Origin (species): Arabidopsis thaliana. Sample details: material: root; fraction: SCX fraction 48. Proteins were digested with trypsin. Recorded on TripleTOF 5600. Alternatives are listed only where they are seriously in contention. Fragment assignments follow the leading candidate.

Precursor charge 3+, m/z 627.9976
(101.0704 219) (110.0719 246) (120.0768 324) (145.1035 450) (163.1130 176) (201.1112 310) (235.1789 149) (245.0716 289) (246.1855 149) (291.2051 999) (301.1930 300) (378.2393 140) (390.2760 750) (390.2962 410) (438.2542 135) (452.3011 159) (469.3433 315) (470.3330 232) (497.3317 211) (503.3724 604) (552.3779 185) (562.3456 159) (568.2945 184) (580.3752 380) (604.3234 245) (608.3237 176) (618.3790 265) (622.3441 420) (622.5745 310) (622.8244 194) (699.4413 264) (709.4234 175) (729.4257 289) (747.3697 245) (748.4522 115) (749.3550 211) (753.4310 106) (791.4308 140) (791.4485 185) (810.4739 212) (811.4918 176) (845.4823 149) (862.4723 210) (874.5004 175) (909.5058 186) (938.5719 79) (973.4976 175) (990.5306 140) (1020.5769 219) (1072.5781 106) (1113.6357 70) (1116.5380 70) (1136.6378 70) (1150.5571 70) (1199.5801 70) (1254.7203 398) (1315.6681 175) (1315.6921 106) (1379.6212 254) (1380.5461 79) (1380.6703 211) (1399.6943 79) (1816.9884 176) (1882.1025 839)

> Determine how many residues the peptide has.
13 residues in total.

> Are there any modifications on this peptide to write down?
Yes, the peptide bears an iTRAQ 4-plex tag on the N-terminus, oxidation on M4 and an iTRAQ 4-plex tag on K13.

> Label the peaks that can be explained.
390.2760 [y2] | 503.3724 [y3] | 862.4723 [y6] | 990.5306 [y7] | 497.3317 [b3] | 791.4308 [b5] | 568.2945 [b8++] | 1379.6212 [b10] | 301.1930 [y4-NH3++] | 729.4257 [y5-H2O] | 973.4976 [y7-NH3] | 580.3752 [b4-CH4SO] | 469.3433 [a3] | 101.0704 [immonium Q]

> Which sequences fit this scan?
[+144.1021]-RPVM[+15.9949]FTQDEDIVK[+144.1021]
Posterior probability: 0.98

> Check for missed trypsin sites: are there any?
No missed sites.

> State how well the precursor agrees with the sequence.
Since the calculated m/z is 628.0043, the error works out to -10.6 ppm.